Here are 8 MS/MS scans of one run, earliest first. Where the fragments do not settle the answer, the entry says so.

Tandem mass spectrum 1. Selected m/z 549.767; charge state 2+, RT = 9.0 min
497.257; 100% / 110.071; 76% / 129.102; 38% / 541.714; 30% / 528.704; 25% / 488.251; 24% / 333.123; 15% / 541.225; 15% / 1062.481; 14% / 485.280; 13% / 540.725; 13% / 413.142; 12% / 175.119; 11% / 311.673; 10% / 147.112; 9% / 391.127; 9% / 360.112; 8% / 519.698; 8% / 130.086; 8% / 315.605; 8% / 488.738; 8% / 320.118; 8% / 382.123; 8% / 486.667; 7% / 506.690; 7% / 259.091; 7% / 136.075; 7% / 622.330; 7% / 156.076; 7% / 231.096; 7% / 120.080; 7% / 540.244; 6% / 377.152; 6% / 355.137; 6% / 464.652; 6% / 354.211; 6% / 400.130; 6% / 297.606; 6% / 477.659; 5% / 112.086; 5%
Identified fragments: no ion series assigned
Best candidate: unknown

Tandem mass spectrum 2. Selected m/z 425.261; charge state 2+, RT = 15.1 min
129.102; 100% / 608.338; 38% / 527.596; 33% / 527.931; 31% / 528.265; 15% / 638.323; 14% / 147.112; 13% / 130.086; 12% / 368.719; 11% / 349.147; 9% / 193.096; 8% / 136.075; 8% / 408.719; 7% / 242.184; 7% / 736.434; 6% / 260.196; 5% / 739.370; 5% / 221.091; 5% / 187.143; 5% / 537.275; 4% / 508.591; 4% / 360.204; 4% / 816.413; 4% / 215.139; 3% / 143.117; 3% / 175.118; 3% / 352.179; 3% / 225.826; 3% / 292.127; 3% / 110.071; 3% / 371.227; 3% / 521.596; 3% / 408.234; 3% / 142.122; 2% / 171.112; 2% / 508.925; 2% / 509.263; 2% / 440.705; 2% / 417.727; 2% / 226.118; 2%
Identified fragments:
m/z 129.102: y1-H2O
m/z 130.086: y1-NH3
m/z 136.075: imm Y
m/z 147.112: y1
m/z 242.184: b2
m/z 260.196: y2
m/z 349.147: internal-GYQ
m/z 360.204: y6-NH3++
m/z 368.719: y6++
m/z 371.227: y3-NH3
m/z 608.338: y5
m/z 736.434: y6
Best candidate: LKGYQLK
Probability correct: 0.70

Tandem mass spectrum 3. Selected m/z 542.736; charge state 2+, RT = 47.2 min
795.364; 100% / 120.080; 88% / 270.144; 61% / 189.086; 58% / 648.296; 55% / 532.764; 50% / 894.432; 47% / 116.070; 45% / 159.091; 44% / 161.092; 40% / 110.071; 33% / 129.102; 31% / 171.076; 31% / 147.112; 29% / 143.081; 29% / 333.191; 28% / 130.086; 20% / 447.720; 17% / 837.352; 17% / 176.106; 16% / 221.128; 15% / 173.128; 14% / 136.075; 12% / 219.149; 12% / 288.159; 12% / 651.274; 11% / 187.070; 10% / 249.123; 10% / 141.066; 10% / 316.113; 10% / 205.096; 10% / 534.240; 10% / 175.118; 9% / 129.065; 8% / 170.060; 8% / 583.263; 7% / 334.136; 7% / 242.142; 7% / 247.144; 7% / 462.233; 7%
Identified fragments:
m/z 120.080: imm F
m/z 175.118: y1
m/z 189.086: a2
m/z 583.263: y4
Best candidate: DTGDIFC[Carbamidomethyl]TR
Probability correct: 0.25

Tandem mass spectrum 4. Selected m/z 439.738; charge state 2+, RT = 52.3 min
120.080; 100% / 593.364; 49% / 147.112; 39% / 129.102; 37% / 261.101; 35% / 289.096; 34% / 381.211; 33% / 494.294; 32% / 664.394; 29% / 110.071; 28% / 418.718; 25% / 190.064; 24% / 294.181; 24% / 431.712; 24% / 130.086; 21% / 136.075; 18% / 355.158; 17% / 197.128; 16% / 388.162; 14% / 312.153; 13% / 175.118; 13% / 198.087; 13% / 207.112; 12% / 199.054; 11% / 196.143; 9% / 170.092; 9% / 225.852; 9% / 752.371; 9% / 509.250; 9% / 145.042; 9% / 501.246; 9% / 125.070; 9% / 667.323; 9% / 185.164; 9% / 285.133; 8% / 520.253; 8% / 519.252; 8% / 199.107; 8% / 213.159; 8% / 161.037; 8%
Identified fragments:
m/z 120.080: imm F
m/z 175.118: y1
m/z 185.164: a2
m/z 213.159: b2
m/z 501.246: y4-H2O
m/z 519.252: y4
Best candidate: VIFENTR
Probability correct: 0.35

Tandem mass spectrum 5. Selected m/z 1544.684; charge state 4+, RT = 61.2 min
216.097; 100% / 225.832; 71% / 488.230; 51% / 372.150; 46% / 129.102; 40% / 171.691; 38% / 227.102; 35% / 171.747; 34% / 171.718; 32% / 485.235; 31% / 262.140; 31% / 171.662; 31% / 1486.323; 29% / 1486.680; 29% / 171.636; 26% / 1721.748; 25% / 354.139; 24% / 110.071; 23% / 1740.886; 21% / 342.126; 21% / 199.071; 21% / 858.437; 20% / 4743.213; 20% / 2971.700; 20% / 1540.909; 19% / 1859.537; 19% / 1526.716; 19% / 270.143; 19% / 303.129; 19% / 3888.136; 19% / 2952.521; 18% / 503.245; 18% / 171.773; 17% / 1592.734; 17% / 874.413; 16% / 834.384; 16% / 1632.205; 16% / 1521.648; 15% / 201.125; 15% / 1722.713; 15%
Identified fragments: no ion series assigned
Best candidate: no confident match

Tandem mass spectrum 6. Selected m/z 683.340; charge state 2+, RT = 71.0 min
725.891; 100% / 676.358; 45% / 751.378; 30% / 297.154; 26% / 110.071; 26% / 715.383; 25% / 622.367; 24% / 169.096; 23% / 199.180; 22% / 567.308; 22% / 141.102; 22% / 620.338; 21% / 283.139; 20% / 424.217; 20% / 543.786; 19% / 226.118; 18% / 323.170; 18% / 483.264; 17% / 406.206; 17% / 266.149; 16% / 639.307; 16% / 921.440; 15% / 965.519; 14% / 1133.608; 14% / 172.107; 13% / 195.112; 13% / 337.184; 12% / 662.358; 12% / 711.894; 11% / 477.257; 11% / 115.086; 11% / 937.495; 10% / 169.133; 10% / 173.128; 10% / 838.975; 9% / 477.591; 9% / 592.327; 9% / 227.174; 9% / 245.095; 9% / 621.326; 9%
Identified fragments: no ion series assigned
Best candidate: unassigned

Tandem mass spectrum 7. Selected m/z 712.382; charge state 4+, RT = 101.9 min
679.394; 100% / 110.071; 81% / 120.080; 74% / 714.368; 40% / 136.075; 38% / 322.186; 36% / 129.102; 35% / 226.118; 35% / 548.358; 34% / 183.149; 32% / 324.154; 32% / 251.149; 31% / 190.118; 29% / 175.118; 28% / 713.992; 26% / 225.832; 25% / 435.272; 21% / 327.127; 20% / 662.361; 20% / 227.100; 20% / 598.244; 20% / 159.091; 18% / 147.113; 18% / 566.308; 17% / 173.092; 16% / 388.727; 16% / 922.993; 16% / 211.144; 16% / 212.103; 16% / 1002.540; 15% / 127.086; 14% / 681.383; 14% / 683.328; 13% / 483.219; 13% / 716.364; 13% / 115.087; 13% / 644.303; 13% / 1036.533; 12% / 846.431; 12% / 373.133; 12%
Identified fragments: no ion series assigned
Best candidate: unassigned

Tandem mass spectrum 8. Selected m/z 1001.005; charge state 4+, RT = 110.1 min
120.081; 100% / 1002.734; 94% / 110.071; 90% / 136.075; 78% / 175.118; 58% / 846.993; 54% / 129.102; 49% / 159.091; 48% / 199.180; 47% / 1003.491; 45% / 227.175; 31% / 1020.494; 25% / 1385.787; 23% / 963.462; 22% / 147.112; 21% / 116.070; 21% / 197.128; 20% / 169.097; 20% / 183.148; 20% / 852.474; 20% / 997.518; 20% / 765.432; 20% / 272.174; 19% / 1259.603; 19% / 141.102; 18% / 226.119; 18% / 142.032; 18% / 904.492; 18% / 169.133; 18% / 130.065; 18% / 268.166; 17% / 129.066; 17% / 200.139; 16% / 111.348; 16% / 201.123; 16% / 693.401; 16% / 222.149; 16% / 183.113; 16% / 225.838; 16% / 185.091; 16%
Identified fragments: no ion series assigned
Best candidate: no reliable match

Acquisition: The sample was prepared from Homo sapiens. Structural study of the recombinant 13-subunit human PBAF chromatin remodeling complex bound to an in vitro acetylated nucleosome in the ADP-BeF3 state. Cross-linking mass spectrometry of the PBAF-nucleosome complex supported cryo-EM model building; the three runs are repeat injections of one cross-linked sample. The sample: strain: Expi293F; material: purified recombinant PBAF complex bound to acetylated nucleosome; treatment: DSS cross-linking with ADP-BeF3. Digested with trypsin. These are HCD spectra acquired on Q Exactive.